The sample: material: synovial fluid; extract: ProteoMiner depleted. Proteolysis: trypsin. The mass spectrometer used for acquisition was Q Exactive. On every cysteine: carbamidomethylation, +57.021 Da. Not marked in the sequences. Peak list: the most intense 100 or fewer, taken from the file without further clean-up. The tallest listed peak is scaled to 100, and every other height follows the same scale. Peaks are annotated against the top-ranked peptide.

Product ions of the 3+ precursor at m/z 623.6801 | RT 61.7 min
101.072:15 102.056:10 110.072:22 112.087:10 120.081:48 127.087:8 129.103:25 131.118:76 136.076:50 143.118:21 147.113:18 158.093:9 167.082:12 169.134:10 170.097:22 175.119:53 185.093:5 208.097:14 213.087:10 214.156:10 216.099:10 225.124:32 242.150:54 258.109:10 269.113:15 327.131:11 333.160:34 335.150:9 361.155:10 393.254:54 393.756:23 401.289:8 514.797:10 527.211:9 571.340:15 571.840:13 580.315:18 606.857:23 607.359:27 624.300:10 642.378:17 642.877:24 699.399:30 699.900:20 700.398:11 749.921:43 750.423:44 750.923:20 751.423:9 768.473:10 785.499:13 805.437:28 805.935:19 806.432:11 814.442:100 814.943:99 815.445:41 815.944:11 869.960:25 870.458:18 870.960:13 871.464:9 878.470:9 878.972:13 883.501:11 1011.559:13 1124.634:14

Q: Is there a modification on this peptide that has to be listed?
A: No, nothing to report.

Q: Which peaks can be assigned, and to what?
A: 175.119: y1; 401.289: y3; 785.499: y6; 393.254: y6^2; 514.797: y8^2; 571.340: y9^2; 606.857: y10^2; 642.378: y11^2; 699.399: y12^2; 749.921: y13^2; 814.442: y14^2; 878.470: y15^2; 242.150: b2; 158.093: y1-NH3; 768.473: y6-NH3; 883.501: y7-NH3; 1011.559: y8-NH3; 1124.634: y9-NH3; 805.437: y14-H2O^2; 869.960: y15-NH3^2; 225.124: b2-NH3; 214.156: a2; 216.099: int. TN; 258.109: int. QE; 101.072: Imm-Q; 102.056: Imm-E; 112.087: Imm-R-NH3; 393.756: y6^2+i; 571.840: y9^2+i; 607.359: y10^2+i; 642.877: y11^2+i; 699.900: y12^2+i; 700.398: y12^2+2i; 750.423: y13^2+i; 750.923: y13^2+2i; 751.423: y13^2+3i; 805.935: y14-H2O^2+i; 806.432: y14-H2O^2+2i; 814.943: y14^2+i; 815.445: y14^2+2i; 815.944: y14^2+3i; 870.458: y15-NH3^2+i; 870.960: y15-NH3^2+2i; 871.464: y15-NH3^2+3i; 878.972: y15^2+i

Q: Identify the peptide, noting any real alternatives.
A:
* LQETNAALQDVRELLR | confident, 99%